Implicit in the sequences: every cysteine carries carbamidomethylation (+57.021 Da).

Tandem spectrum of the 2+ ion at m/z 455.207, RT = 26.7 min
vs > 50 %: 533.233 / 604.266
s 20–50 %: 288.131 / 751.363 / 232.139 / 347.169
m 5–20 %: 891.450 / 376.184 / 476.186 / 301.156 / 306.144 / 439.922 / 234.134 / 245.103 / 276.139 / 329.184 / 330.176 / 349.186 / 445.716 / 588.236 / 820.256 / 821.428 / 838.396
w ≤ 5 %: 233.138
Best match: ASFAGEDGR 0.99
Calculated mass: 908.3988 Da
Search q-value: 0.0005
Measured neutral mass: 908.399 Da
Residues the ladder does not order: A1-F3, G5-E6, G8-R9
Fragment matches: 232.139 y(2), 288.131 b(3)-H2O, 306.144 b(3), 347.169 y(3), 533.233 y(5), 604.266 y(6)

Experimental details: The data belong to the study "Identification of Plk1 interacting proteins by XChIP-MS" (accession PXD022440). Material from Xenopus laevis was analysed. Sample details: material: chromatin immunoprecipitate from sperm nuclei replicated in egg extract; extract: formaldehyde cross-linked chromatin immunoprecipitation, in-gel tryptic digest. Protease: trypsin. Spectrometer: TripleTOF 4600.